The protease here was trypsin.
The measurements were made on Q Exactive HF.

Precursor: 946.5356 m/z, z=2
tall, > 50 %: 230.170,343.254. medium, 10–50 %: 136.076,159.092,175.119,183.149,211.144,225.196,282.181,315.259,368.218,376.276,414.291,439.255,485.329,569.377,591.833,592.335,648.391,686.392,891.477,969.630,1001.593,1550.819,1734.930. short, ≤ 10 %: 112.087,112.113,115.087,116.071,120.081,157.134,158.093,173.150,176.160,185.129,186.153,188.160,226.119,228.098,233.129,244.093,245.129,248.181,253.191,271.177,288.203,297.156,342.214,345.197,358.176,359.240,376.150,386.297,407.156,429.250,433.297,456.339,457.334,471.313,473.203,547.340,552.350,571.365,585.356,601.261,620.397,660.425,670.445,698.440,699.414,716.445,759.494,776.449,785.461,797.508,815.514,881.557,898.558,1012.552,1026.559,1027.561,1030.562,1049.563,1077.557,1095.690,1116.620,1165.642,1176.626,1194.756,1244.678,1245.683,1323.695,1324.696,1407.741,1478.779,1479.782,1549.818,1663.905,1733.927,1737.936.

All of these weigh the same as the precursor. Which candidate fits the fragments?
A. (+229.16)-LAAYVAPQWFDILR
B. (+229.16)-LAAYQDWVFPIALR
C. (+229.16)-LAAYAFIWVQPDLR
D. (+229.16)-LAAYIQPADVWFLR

Answer: B
Matched b and y ions stand at 10 for A, 21 for B, 12 for C and 10 for D.

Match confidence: 0.99
What each peak is:
whole tag 230.170
b1 343.254
y1 175.119
y8 1001.593
b6 891.477
b2 414.291
a1 315.259
b3 485.329
immonium Y 136.076
immonium W 159.092
y5 569.377
PIA internal 282.181
PI-CO internal 183.149
y13 13C 1550.819
PI internal 211.144
b4 648.391
immonium F 120.081
b7 1077.557
y13 1549.818
y12 13C 1479.782
y6 716.445
b8 1176.626
y1-NH3 158.093
a2 386.297
b5 776.449
y5-NH3 552.350
QD internal 244.093
y12 1478.779
y3-NH3 342.214
a3 457.334
y11 1407.741
y7 815.514
immonium R-NH3 112.087
y9 1116.620
y10 13C 1245.683
y10 1244.678
y2 288.203
a7 1049.563
IA internal 185.129
y2-NH3 271.177
YQD internal 407.156
b9 1323.695
b9 13C 1324.696
IA-CO internal 157.134
FP internal 245.129
y3 359.240
a4 620.397
y6-NH3 699.414
FPIA internal 429.250